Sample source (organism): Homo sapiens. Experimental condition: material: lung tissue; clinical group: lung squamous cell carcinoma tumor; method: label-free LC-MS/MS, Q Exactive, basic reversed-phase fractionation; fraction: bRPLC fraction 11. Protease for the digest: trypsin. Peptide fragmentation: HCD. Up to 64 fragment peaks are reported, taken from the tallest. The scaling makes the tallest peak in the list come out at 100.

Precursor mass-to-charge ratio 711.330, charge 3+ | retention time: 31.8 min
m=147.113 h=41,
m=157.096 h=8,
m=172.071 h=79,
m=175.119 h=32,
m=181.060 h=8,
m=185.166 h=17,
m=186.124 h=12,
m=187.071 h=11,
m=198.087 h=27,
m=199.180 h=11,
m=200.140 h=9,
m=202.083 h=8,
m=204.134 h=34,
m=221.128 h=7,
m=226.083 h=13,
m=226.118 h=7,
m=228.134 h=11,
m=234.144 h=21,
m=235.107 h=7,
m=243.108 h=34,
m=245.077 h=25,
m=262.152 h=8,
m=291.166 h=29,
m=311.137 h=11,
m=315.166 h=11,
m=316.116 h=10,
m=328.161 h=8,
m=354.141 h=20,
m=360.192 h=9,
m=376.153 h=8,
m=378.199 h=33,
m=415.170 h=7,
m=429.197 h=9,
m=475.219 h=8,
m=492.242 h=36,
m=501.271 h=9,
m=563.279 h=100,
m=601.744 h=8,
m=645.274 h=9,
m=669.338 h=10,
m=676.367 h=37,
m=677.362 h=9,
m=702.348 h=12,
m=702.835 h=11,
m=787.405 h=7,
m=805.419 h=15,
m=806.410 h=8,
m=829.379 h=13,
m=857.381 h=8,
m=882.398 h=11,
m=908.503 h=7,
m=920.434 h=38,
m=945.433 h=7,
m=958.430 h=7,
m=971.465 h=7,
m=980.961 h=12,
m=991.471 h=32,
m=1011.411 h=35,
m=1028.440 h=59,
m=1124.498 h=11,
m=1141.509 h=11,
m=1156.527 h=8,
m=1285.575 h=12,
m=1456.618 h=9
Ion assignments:
y1 147.11
y2 204.13
y3 291.17
y4 378.20
y5 492.24
y6 563.28
y7 676.37
y9 920.43
y10 991.47
y18++ 980.96
b1 172.07
b2 243.11
b8 1028.44
b12 1456.62
y2-H2O 186.12
y4-H2O 360.19
y5-NH3 475.22
y8-H2O 787.41
b2-NH3 226.08
b3-NH3 354.14
b8-NH3 1011.41
b9-NH3 1124.50
AD internal 187.07
NS internal 202.08
DE internal 245.08
ADE internal 316.12
AQQ internal 328.16
DELA internal 429.20
Possible identities:
  (+43.01)-QAQQERDELADEIANSSGK, 0.99
PTMs: carbamylation on the N-terminus | Elemental formula: C84H138N28O37 | Theoretical neutral mass: 2130.9778 Da | Intensity explained: 66% | Cleavages seen: 12 of 18 | From protein: Myosin-9 (MYH9, P35579) | Organism: Homo sapiens | Measured neutral mass: 2130.968 Da | Order not fixed by the main ion series: Q3-E8, D11-E12